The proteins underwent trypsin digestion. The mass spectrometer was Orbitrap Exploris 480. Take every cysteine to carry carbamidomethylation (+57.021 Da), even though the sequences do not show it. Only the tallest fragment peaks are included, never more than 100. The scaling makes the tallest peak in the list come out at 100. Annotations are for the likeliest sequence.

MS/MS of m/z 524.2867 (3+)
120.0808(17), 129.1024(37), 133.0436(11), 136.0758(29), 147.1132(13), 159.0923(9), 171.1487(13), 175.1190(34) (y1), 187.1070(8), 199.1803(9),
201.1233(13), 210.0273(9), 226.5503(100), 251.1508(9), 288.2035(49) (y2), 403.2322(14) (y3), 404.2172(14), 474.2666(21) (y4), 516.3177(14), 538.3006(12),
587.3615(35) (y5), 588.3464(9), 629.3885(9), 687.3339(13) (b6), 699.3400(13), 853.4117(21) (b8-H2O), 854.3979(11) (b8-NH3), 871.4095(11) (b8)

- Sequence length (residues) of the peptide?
  It contains 14 residues.

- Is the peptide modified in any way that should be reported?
  No reportable modification.

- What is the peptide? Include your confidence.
  1. LNEKSDPSILADLR: very strong

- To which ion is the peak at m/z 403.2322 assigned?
  The annotation at m/z 403.2322 is y3, which stands for the last 3 residues (DLR), charge 1+.

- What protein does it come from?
  asparagine--tRNA ligase (DAEQUDRAFT_723101, A0A165SRT4, Daedalea quercina), residues 223 to 236; it is shared, with other genes numbering 1.